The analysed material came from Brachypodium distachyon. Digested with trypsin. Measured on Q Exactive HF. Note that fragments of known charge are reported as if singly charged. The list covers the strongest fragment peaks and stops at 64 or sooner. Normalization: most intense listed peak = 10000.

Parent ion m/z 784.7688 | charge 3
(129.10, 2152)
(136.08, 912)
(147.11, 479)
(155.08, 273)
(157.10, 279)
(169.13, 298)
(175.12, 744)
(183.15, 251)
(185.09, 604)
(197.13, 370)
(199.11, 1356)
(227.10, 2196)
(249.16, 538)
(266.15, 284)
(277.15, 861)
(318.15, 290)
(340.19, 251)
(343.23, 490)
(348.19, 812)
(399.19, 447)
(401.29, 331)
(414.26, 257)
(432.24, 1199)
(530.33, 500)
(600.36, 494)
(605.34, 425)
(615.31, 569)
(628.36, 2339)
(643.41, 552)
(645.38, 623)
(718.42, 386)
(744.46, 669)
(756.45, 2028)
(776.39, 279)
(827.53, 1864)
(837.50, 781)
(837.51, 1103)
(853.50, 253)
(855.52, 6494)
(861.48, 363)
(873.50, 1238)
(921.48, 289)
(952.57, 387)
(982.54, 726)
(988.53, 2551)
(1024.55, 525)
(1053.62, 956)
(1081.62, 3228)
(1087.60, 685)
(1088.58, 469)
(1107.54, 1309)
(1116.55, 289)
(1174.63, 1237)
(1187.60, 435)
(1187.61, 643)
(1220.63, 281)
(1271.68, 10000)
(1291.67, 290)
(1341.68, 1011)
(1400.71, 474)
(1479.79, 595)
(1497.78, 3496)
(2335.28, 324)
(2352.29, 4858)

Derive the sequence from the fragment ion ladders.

The neutral mass of the precursor (m/z 784.7688, 3+) is 2351.285 Da.

y series, read from the C-terminus, starting from water plus a proton (19.018):
y1 175.12: +156.10 = R
y3 401.29: +226.17 = possibly L/I + L/I
y4 530.33: +129.04 = E
y5 643.41: +113.08 = L/I
y6 744.46: +101.05 = T
y7 873.50: +129.04 = E
y8 988.53: +115.03 = D
y9 1087.60: +99.07 = V
y10 1174.63: +87.03 = S
y11 1271.68: +97.05 = P
y12 1400.71: +129.03 = E
y13 1497.78: +97.07 = P
End of the y ladder to MH+: 854.51 = a gap, not read here

The b series is read from the N-terminus and starts from a proton (1.007):
b? 432.24: +431.23 = a gap, not read here
b? 628.36: +196.12 = a gap that may be P + V (this step gives no order)
b? 756.45: +128.09 = K
b? 855.52: +99.07 = V
b? 952.57: +97.05 = P
b? 1081.62: +129.05 = E
b? 1479.79: +398.17 = a gap, not read here

Sequence with mass gaps: [431.23 Da][196.12 Da]KVPEPSVDETLE[226.17 Da]R. Leu and Ile weigh the same, so both are written L.

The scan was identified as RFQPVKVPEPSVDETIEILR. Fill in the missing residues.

RFQ weighs 431.228, for the gap of 431.23.
PV weighs 196.121, for the gap of 196.12.
IL weighs 226.168, for the gap of 226.17.
Calculated mass 2351.285 Da; observed 2351.285 Da.

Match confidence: secure, 99%
Peak identities: y11 = 1271.68, b7 = 855.52, parent = 2352.29, y13 = 1497.78, b9 = 1081.62, y8 = 988.53, b5 = 628.36, PE internal = 227.10, b6 = 756.45, a7 = 827.53, PE-CO internal = 199.11, y7 = 873.50, y10 = 1174.63, b3 = 432.24, b7-H2O = 837.51, a9 = 1053.62, y1 = 175.12, y9 = 1087.60, y6 = 744.46, PS internal = 185.09, b13 = 1479.79, y5 = 643.41, b18-NH3^2 = 1024.55, y4 = 530.33, a5 = 600.36, y12 = 1400.71, PSVD internal = 399.19, b8 = 952.57, PV internal = 197.13, y3 = 401.29, PV-CO internal = 169.13, PS-CO internal = 157.10